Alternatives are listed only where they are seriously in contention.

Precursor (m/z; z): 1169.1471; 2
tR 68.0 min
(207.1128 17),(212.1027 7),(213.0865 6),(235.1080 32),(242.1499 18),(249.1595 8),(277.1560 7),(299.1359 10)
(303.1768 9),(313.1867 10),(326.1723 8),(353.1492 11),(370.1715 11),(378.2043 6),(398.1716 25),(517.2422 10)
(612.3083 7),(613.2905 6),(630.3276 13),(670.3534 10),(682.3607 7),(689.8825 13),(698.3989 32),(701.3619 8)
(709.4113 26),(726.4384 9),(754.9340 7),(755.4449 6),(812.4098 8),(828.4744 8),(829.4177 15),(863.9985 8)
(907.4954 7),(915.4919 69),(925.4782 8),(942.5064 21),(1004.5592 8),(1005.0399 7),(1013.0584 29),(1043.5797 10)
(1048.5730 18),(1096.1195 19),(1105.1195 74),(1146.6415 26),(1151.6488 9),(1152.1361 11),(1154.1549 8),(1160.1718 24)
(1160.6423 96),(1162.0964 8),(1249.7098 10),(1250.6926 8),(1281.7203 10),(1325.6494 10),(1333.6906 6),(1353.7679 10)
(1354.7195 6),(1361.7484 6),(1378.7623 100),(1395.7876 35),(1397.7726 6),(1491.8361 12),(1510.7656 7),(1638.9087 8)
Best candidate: LQAPNSAFLPPFSQIPVARRQ (confident, 99%)
Calculated mass: 2336.2753 Da
Precursor neutral mass: 2336.280 Da
Stretches of unproven order: L1-Q2, P4-N5, P10-I15, P16-R19
Peak labels: int. FS-CO = 207.1128, int. PN = 212.1027, int. FS = 235.1080, b2 = 242.1499, int. PNS = 299.1359, y2 = 303.1768, b3 = 313.1867, int. APNS = 370.1715, int. PNSAF = 517.2422, int. PNSAFL = 630.3276, int. PPFSQI = 670.3534, b7 = 682.3607, y12-NH3²⁺ = 689.8825, y12²⁺ = 698.3989, y6-NH3 = 709.4113, y6 = 726.4384, y13²⁺ = 754.9340, y14²⁺ = 828.4744, b8 = 829.4177, y15²⁺ = 863.9985, y16²⁺ = 907.4954, b9-NH3 = 925.4782, b9 = 942.5064, y18-NH3²⁺ = 1004.5592, y18²⁺ = 1013.0584, y19²⁺ = 1048.5730, b20²⁺ = 1096.1195, parent-NH3²⁺ = 1160.6423, y11-NH3 = 1281.7203, y12-NH3 = 1378.7623, y12 = 1395.7876, y13-NH3 = 1491.8361, y14-NH3 = 1638.9087

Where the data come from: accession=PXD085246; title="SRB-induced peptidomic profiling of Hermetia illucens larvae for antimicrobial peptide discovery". This one is from Hermetia illucens. The study looks for antimicrobial peptides that black soldier fly larvae make when challenged with the sulfate-reducing bacterium Desulfovibrio vulgaris. Fifth-instar larvae injected with D. vulgaris were compared with untreated control larvae by peptidomics, and upregulated peptides were screened as antimicrobial candidates. Sample details: material: whole larvae; time: fifth-instar larvae, 24 h after challenge; treatment: untreated control; extract: 8 M urea lysate, ultrafiltration filtrate (peptides). Digestion enzyme: none used. MS2 spectra: HCD, acquired on Q Exactive HF-X.